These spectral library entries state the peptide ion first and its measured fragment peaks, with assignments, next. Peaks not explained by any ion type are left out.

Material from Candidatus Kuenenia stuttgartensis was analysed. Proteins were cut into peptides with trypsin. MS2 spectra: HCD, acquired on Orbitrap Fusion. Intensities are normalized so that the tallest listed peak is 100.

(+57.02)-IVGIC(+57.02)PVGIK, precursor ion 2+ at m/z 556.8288
129.103=4 <y1-H2O+>
130.087=1 <y1-NH3+>
133.044=2 <Imm-C(cam)>
143.119=83 <a1+>
147.114=3 <y1+>
169.135=1 <internal PV-CO>
171.114=4 <b1+>
197.130=1 <internal PV>
242.188=56 <a2+>
254.151=2 <internal PVG>
270.183=8 <b2+>
317.220=9 <y3+>
327.204=10 <b3+>
331.145=3 <internal GIC(+57.02)>
337.190=1 <y6++>
357.161=3 <internal C(+57.02)PV>
367.236=3 <internal PVGI>
414.183=2 <internal C(+57.02)PVG>
440.289=1 <b4+>
513.342=23 <y5+>
600.320=1 <b5+>
656.352=1 <y6-NH3+>
669.379=2 <a6+>
673.374=17 <y6+>
679.363=1 <b6-H2O+>
697.374=6 <b6+>
786.458=6 <y7+>
796.443=1 <b7+>
843.480=100 <y8+>
942.549=27 <y9+>
Match confidence: good, 90%

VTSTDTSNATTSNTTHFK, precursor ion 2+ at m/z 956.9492
171.077=14 <internal TS-H2O>
173.129=26 <a2+>
183.114=15 <b2-H2O+>
189.088=14 <internal TS>
201.124=36 <b2+>
217.083=12 <internal TD>
270.146=25 <b3-H2O+>
285.136=11 <internal HF>
286.105=17 <internal STD-H2O>
294.183=28 <y2+>
304.115=10 <internal STD>
371.194=15 <b4-H2O+>
405.163=23 <internal TSTD>
431.242=36 <y3+>
486.222=14 <b5-H2O+>
504.233=15 <b5+>
532.290=18 <y4+>
633.339=18 <y5+>
747.382=16 <y6+>
834.415=41 <y7+>
848.387=11 <y16-NH3++>
856.892=14 <y16++>
857.395=20 <y16++ M+1>
877.394=12 <b9+>
935.463=63 <y8+>
948.446=16 <prec-NH3++>
1036.511=100 <y9+>
1107.548=57 <y10+>
1221.592=47 <y11+>
1308.623=58 <y12+>
1409.672=36 <y13+>
1524.700=20 <y14+>
1525.699=20 <y14+ M+1>
Match confidence: firm, 99%

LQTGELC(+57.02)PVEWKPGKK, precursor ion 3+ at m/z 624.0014
129.103=15 <y1-H2O+>
130.087=5 <y1-NH3+>
133.044=12 <Imm-C(cam)>
147.114=10 <y1+>
159.078=4 <internal TG>
169.134=12 <internal PV-CO>
187.072=8 <internal GE>
197.130=8 <internal PV>
214.156=5 <a2+>
215.140=5 <internal EL-CO>
225.125=22 <b2-NH3+>
230.115=8 <internal QT>
242.151=41 <b2+>
243.135=4 <internal EL>
270.109=4 <internal TGE-H2O>
274.123=10 <internal LC(+57.02)>
283.178=11 <internal KPG>
288.121=28 <internal TGE>
300.157=9 <internal GEL>
315.183=4 <internal WK>
326.173=12 <b3-NH3+>
343.200=5 <b3+>
383.195=4 <b4-NH3+>
401.205=12 <internal TGEL>
411.273=5 <y4-H2O+>
429.284=55 <y4+>
486.204=4 <internal C(+57.02)PVE>
511.254=4 <b5-H2O+>
512.237=4 <b5-NH3+>
512.256=7 <internal PVEW>
529.264=4 <b5+>
534.816=26 <y9++>
557.380=13 <y5+>
586.313=4 <y15+++>
605.827=4 <y10-H2O++>
614.832=24 <y10++>
640.349=15 <internal PVEWK>
671.374=10 <y11++>
735.897=5 <y12++>
743.461=25 <y6+>
764.407=12 <y13++>
784.371=5 <b7-H2O+>
805.926=5 <y14-H2O++>
814.931=36 <y14++>
854.493=6 <y7-H2O+>
870.447=9 <y15-NH3++>
872.504=27 <y7+>
971.573=7 <y8+>
1050.614=6 <y9-H2O+>
1068.625=100 <y9+>
1228.657=19 <y10+>
Match confidence: firm, 99%